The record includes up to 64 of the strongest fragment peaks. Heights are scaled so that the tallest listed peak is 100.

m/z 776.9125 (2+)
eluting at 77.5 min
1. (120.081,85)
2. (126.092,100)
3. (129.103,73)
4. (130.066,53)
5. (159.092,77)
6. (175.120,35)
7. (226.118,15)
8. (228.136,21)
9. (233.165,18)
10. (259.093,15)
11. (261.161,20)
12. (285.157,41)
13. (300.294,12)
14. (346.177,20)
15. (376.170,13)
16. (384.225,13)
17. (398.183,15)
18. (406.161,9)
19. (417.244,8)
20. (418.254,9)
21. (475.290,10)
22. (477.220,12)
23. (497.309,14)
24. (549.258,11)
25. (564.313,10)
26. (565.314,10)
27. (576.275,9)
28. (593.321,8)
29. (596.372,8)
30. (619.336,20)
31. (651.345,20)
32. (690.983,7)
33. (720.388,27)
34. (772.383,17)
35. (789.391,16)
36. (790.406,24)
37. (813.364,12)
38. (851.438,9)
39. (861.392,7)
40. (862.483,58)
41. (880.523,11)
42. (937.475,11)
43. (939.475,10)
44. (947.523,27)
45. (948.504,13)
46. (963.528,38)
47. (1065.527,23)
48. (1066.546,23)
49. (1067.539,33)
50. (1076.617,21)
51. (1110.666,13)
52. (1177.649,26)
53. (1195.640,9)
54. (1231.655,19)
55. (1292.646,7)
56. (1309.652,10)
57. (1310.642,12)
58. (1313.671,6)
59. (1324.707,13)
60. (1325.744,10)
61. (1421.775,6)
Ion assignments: imm F = 120.081, y1 = 175.120, internal-PFT = 346.177, b3 = 376.170, b4 = 477.220, y7 = 862.483, y8 = 963.528, y9 = 1076.617, y10 = 1177.649, y12 = 1421.775
Candidate: MPFTLTPSQYLVR
How sure: very strong
Backbone bonds with an ion: 6 of 12
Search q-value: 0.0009
From protein: Plasmepsin IX (PMIX, Q8ILG2)
Neutral mass: 1551.810 Da

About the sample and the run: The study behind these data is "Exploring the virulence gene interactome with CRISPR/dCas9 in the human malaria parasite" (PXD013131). The sample was sourced from Plasmodium falciparum 3D7. The study identifies proteins associated with var virulence gene regulatory elements in Plasmodium falciparum by targeting a tagged, catalytically inactive Cas9 to var promoters or introns, cross-linking, and immunoprecipitating chromatin for label-free proteomics. A non-targeted dCas9 strain served as background control, with replicate immunoprecipitations per strain. Proteins were cut into peptides with trypsin. Spectra were recorded on Q Exactive HF-X using HCD fragmentation.